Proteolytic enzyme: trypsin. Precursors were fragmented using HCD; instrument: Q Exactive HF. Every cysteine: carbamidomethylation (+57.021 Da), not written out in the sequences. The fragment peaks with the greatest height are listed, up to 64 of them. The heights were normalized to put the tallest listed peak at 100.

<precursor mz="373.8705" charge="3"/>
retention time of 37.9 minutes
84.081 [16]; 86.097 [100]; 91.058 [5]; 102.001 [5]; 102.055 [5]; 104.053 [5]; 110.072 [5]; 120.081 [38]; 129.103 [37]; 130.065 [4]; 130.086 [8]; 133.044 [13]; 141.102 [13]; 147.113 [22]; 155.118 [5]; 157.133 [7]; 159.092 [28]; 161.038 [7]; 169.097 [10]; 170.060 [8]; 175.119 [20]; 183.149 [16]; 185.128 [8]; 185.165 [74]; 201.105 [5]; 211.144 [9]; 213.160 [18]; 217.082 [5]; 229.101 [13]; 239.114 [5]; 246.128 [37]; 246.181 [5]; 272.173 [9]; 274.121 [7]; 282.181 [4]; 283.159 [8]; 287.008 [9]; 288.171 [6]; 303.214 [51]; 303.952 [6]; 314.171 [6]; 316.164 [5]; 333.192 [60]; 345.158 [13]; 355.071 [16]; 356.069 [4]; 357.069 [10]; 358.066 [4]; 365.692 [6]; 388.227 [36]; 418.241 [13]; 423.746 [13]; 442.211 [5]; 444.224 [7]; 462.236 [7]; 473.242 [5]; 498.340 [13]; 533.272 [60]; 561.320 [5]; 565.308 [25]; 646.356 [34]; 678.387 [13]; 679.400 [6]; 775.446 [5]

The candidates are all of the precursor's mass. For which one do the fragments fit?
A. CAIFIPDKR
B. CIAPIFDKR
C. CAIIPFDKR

B, i.e. CIAPIFDKR. Totals of matched b and y ions: 7 for A, 13 for B and 9 for C.

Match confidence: confident, 99%
Peak annotations: 84.08 Imm-K-NH3; 86.10 Imm-L/I; 120.08 Imm-F; 133.04 a1; 175.12 y1; 246.13 a2; 274.12 b2; 282.18 internal IAP; 283.16 y4++; 303.21 y2; 345.16 b3; 388.23 y6++; 418.24 y3; 423.75 y7++; 442.21 b4; 473.24 b8++; 565.31 y4; 678.39 y5; 775.45 y6